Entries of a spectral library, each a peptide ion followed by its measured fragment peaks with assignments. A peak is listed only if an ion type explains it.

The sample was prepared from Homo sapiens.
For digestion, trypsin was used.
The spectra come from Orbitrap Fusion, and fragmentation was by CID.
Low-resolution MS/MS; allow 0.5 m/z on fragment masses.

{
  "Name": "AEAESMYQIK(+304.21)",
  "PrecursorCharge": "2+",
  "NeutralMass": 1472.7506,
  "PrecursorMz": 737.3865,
  "masses": [272.08,401.19,451.40,452.39,488.28,564.49,565.48,619.33,620.19,637.53,675.51,676.46,692.57,693.53,728.29,764.39,765.32,782.34,783.33,838.52,839.69,855.62,856.63,892.42,910.46,911.41,986.63,987.66,1005.53,1023.59,1024.55,1073.69,1074.61],
  "heights": [2,5,100,10,2,54,7,17,3,11,5,2,39,8,8,8,2,15,4,2,1,38,9,6,23,7,9,3,9,56,18,13,4],
  "annotation": ["b3","b4","y1","y1 isotope","b5","y2","y2 isotope","b6","b6 isotope","y8^2","y3-17","y3-17 isotope","y3","y3 isotope","p-18^2","b7-18","b7-18 isotope","b7","b7 isotope","y4-17","y4-17 isotope","y4","y4 isotope","b8-18","b8","b8 isotope","y5","y5 isotope","b9-18","b9","b9 isotope","y6","y6 isotope"]
}
Confidence: confident

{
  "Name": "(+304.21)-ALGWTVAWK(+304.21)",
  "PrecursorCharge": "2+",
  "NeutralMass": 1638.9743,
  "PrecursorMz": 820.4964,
  "masses": [376.27,451.31,489.34,546.41,637.46,704.48,708.46,732.52,790.60,811.83,833.63,908.73,914.69,932.75,1003.68,1094.63,1151.73,1189.73],
  "heights": [26,73,31,22,100,40,91,49,44,45,26,63,90,42,89,41,85,22],
  "annotation": ["b1","y1","b2","b3","y2","a4","y3","b4","y4-17","p-18^2","b5","y5","b6-18","b6","b7","y6","y7","b8"]
}
Confidence: confident